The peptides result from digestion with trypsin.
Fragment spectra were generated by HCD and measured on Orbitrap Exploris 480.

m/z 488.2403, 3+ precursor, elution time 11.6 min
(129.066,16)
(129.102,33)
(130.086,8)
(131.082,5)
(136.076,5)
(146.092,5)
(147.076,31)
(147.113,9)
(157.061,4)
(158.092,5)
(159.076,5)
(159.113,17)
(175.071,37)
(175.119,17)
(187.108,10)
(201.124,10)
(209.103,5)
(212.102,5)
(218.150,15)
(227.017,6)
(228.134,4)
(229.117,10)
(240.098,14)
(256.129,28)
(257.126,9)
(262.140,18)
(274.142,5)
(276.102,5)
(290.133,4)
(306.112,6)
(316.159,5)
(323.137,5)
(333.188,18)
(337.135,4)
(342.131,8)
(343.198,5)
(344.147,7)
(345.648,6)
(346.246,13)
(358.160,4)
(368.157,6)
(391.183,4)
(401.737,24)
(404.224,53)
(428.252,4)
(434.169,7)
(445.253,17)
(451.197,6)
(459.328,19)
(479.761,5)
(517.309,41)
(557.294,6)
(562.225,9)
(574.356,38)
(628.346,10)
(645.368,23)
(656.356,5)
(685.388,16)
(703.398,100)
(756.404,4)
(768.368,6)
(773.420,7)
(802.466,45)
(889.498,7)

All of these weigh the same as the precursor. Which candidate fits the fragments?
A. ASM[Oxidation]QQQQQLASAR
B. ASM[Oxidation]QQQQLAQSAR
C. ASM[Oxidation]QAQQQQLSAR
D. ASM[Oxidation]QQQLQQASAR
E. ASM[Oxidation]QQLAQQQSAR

Choose A, ASM[Oxidation]QQQQQLASAR.

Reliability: 0.99
Peak labels: {"a2": 131.082, "y1-NH3": 158.092, "b2": 159.076, "y1": 175.119, "b3": 306.112, "y3-NH3": 316.159, "y3": 333.188, "internal LASA": 343.198, "y4": 404.224, "b4": 434.169, "y5": 517.309, "b5": 562.225, "y6-NH3": 628.346, "y6": 645.368, "y7-NH3": 756.404, "y7": 773.420}